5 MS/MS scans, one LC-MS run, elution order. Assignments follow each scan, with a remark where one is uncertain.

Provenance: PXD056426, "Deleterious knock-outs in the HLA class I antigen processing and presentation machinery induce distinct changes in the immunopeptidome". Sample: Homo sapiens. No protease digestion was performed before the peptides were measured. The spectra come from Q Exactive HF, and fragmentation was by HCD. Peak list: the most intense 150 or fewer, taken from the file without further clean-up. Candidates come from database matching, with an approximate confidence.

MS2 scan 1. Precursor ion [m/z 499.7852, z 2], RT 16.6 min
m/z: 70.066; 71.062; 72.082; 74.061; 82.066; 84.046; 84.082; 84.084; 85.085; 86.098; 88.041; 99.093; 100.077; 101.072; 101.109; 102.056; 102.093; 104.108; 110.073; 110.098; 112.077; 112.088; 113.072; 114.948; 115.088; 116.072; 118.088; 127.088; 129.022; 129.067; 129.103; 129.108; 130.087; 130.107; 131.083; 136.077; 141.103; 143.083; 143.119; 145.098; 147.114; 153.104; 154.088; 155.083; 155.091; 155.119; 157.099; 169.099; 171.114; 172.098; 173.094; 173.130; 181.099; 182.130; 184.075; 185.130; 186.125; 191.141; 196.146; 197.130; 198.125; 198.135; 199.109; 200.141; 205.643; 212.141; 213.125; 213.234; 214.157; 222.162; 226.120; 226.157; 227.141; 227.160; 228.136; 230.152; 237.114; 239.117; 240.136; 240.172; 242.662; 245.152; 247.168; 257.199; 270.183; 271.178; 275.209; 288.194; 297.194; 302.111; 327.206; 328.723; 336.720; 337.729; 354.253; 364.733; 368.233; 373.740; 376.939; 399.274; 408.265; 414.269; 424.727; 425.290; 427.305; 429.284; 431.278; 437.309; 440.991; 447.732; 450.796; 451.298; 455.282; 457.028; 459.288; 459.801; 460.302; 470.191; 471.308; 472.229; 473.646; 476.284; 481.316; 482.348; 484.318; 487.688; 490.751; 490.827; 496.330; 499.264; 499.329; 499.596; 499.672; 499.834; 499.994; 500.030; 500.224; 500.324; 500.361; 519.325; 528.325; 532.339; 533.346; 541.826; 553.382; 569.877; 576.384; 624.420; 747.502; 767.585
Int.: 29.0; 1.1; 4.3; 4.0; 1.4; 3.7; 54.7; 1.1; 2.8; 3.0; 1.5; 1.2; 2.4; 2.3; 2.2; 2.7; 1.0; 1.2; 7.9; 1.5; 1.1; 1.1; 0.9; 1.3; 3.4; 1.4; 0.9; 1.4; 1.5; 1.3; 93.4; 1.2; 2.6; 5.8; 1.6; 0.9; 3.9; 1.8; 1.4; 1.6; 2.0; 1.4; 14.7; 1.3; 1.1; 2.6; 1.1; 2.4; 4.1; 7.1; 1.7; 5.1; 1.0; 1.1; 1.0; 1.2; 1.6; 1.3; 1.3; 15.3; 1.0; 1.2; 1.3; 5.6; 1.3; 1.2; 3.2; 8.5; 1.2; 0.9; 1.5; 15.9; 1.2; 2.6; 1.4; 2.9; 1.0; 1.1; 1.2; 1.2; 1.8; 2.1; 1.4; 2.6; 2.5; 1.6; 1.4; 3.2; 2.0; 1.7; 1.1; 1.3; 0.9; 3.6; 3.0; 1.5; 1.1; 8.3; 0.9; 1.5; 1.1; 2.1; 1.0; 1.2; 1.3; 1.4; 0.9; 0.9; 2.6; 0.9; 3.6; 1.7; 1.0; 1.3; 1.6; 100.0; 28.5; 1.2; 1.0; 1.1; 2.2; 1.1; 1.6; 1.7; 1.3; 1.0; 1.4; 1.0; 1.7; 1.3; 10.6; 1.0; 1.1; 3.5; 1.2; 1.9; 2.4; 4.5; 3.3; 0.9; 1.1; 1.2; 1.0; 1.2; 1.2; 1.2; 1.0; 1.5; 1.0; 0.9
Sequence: no peptide assigned

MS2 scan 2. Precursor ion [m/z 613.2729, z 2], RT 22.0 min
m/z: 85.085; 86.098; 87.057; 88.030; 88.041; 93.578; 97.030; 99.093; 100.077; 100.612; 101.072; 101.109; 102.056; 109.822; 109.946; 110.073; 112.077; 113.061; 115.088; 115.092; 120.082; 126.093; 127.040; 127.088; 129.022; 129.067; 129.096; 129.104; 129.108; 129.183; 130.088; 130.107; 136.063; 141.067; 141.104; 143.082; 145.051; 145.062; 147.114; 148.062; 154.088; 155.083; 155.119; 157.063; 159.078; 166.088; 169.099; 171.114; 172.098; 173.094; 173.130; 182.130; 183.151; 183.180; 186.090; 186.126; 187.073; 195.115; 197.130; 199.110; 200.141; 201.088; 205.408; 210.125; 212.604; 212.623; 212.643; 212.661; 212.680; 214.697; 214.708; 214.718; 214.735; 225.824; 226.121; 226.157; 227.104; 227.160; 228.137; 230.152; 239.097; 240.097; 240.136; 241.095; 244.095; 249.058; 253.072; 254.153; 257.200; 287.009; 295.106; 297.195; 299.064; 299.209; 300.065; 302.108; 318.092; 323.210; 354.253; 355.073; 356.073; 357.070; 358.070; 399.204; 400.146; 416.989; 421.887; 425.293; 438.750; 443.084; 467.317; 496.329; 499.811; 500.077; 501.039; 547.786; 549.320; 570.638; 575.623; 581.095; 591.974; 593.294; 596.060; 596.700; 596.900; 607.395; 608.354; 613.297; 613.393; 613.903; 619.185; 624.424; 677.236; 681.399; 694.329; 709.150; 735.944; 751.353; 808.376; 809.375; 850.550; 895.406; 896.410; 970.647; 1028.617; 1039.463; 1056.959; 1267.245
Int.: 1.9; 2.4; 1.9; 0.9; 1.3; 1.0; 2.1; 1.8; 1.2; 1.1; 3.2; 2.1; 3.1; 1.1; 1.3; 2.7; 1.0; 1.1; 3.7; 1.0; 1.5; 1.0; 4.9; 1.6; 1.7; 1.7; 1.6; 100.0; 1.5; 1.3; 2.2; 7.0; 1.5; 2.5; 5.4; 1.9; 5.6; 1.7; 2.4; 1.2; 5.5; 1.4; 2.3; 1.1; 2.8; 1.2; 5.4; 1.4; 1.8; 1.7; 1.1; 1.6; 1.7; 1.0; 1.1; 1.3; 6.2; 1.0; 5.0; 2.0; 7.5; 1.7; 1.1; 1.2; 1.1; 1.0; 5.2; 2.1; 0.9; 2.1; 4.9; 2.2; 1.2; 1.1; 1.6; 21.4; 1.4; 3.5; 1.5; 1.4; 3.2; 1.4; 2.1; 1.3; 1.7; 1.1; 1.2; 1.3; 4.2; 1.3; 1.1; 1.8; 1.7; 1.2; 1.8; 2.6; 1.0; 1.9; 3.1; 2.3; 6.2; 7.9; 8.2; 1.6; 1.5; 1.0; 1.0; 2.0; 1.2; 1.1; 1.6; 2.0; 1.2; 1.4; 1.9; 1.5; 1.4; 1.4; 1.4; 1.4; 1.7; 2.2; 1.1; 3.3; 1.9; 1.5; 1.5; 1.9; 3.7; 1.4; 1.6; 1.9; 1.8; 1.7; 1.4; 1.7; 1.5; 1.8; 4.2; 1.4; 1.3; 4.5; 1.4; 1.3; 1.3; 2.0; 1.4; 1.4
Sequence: unassigned

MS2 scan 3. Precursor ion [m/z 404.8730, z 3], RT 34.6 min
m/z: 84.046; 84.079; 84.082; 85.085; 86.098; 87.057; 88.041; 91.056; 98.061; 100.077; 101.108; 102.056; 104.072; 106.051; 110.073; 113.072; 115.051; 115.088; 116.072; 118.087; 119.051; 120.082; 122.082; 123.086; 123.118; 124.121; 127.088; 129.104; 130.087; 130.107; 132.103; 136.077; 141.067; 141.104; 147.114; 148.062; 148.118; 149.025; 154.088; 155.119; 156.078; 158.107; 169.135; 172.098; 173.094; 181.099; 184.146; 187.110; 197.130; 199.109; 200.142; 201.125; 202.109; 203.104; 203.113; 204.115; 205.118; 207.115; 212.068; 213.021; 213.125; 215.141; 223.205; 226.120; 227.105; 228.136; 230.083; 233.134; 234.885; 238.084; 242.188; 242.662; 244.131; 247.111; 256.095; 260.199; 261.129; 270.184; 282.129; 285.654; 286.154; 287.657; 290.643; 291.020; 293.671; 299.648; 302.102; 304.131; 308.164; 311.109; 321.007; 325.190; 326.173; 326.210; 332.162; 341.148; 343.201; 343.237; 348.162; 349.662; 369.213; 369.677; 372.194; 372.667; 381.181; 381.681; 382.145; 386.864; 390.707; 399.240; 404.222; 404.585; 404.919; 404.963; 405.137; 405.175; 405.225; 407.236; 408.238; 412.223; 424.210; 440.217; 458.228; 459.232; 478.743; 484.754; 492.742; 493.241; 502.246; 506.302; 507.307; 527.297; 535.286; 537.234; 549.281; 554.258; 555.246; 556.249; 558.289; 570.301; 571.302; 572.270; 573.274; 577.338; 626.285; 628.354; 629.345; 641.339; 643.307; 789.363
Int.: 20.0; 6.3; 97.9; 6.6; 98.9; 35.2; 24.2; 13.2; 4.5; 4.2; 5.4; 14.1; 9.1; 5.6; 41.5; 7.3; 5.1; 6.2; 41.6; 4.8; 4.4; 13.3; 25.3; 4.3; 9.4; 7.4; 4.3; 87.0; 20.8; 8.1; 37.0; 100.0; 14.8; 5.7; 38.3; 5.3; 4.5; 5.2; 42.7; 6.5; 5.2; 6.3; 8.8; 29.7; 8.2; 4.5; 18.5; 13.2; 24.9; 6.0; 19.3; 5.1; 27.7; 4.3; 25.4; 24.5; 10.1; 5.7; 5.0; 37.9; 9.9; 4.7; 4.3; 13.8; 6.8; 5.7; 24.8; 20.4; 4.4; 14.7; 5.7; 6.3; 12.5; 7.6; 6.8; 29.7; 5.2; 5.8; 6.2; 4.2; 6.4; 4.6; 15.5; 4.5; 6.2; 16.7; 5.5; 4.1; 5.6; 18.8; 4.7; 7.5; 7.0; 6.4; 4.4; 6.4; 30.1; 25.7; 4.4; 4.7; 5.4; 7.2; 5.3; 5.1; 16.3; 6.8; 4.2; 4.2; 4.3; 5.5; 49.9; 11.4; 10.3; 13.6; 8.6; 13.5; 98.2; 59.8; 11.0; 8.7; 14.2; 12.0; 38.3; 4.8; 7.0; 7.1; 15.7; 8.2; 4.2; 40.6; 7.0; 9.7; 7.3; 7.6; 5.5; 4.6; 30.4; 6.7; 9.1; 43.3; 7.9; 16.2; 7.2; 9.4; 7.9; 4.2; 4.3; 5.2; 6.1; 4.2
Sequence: KDVDNAYM[+15.9949]IK (confidence 99%)
Cleavages seen: 8 of 9
Ions assigned:
immonium K-NH3 84.082
immonium K-NH3 M+1 85.085
immonium L/I 86.098
immonium N 87.057
immonium D 88.041
a1 101.108
y1-H2O 129.104
y1-NH3 130.087
y1-H2O M+1 130.107
immonium Y 136.077
y1 147.114
y1 M+1 148.118
b2-H2O 226.120
b2-NH3 227.105
y2-H2O 242.188
b2 244.131
y2 260.199
y4++ 285.654
b3-H2O 325.190
b3-NH3 326.173
b3 343.201
y3-CH4SO 343.237
y6-NH3++ 369.677
AYM[+15.9949] internal 382.145
y3 407.236
y3 M+1 408.238
b4-H2O 440.217
b4 458.228
b4 M+1 459.232
y4-CH4SO 506.302
y4-CH4SO M+1 507.307
b5-H2O 554.258
b5-NH3 555.246
b5-NH3 M+1 556.249
y4 570.301
y4 M+1 571.302
b5 572.270
b5 M+1 573.274
y5-CH4SO 577.338
b6-NH3 626.285
y5 641.339
b6 643.307

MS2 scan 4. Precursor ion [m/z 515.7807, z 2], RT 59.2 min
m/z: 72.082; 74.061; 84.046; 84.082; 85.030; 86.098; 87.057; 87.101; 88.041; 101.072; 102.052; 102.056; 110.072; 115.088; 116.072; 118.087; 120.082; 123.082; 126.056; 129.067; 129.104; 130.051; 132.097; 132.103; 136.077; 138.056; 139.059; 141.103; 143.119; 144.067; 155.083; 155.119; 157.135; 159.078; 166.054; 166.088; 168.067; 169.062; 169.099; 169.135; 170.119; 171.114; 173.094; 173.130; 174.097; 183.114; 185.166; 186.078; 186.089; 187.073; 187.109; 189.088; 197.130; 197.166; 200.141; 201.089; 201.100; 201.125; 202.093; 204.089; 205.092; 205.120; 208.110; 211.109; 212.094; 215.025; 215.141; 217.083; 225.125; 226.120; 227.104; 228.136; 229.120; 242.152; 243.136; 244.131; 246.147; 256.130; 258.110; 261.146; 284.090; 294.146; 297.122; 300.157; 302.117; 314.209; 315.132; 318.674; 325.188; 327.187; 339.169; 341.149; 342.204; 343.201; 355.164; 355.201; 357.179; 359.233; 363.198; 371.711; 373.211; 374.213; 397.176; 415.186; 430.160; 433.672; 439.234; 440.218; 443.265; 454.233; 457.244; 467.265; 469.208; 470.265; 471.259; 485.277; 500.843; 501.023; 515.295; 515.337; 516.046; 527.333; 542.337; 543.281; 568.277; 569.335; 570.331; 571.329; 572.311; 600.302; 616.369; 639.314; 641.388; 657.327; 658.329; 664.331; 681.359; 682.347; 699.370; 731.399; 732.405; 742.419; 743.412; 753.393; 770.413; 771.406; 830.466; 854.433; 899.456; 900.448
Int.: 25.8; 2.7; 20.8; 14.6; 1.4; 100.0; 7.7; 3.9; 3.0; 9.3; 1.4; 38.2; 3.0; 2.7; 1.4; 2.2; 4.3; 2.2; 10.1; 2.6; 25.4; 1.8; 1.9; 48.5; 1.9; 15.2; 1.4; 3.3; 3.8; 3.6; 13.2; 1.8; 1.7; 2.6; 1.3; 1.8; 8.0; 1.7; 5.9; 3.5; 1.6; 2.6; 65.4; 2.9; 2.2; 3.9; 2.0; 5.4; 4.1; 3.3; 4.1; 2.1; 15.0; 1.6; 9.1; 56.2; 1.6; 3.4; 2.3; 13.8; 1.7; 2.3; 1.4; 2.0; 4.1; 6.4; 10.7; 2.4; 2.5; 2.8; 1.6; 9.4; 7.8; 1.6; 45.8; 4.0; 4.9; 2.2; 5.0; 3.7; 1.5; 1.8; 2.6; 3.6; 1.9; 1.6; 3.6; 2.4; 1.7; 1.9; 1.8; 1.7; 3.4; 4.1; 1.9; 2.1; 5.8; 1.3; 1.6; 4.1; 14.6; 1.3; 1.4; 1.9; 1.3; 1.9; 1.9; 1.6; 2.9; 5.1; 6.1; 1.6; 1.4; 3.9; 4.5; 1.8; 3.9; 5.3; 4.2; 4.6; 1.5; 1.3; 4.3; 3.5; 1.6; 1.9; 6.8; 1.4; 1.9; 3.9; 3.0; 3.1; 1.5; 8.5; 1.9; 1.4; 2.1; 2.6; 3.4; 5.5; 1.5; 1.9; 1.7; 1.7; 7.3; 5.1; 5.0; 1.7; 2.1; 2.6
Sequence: AEVDKNIEL (confidence 95%)
Cleavages seen: 7 of 8
Ions assigned:
immonium V 72.082
immonium E-H2O 84.046
immonium K-NH3 84.082
immonium L/I 86.098
immonium N 87.057
immonium L/I M+1 87.101
immonium D 88.041
immonium E 102.056
y1 132.103
a2 173.094
a2 M+1 174.097
NI-CO internal 200.141
b2 201.089
EV-CO internal 201.125
b2 M+1 202.093
EV-H2O internal 211.109
NI internal 228.136
EV internal 229.120
y2-H2O 243.136
DK internal 244.131
y2 261.146
b3 300.157
NIE-H2O internal 339.169
VDK internal 343.201
NIE internal 357.179
b4-H2O 397.176
b4 415.186
VDKN internal 457.244
y4-H2O 470.265
DKNI internal 471.259
KNIE internal 485.277
b5 543.281
y5 616.369
b6-H2O 639.314
b6 657.327
b6 M+1 658.329
y6 731.399
y6 M+1 732.405
a7 742.419
a7 M+1 743.412
b7-NH3 753.393
b7 770.413
b7 M+1 771.406
y7 830.466
b8 899.456

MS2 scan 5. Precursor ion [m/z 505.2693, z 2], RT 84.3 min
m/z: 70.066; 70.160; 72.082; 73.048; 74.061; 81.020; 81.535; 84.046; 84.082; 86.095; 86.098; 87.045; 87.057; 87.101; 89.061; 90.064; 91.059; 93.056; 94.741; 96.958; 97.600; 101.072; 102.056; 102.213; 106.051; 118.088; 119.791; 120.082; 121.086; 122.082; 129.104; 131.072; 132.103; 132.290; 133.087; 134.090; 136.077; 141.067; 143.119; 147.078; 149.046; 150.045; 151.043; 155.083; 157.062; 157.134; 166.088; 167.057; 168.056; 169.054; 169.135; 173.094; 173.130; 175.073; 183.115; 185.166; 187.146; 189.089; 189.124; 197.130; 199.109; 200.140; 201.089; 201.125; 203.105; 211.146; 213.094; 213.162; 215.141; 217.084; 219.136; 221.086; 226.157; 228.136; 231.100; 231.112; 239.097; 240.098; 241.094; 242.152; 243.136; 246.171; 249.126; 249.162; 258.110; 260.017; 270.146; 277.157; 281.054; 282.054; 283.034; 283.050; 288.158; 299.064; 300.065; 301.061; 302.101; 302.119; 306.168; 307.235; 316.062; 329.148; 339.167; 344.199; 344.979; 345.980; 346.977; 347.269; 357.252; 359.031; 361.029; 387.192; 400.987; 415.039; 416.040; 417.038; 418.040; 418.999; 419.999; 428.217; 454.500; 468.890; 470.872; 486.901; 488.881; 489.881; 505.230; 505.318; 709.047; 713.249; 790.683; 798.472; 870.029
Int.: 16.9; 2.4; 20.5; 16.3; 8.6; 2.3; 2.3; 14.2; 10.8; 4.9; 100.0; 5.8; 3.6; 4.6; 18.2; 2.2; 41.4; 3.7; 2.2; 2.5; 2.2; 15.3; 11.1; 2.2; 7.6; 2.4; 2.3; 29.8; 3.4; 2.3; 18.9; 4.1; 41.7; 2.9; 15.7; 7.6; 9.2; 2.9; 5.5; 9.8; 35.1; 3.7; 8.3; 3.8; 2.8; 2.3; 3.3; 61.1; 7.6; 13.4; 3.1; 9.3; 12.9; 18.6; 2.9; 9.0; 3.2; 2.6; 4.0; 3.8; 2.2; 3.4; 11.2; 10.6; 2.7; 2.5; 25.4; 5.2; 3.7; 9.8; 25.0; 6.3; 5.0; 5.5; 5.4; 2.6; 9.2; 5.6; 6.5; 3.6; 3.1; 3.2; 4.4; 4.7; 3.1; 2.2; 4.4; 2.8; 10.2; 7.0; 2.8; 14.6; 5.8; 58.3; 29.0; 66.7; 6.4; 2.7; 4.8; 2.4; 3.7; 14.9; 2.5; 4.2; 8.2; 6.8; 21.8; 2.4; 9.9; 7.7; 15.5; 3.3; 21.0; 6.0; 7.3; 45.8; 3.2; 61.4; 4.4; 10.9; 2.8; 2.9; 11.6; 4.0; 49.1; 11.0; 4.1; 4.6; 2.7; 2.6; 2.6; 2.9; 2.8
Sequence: AEQVYISSL (confidence 85%)
Cleavages seen: 6 of 8
Ions assigned:
immonium V 72.082
immonium E-H2O 84.046
immonium L/I 86.098
immonium L/I M+1 87.101
immonium Q 101.072
immonium E 102.056
y1 132.103
immonium Y 136.077
a2 173.094
b2 201.089
y2-H2O 201.125
y2 219.136
y3-H2O 288.158
y3 306.168
b3 329.148
b4 428.217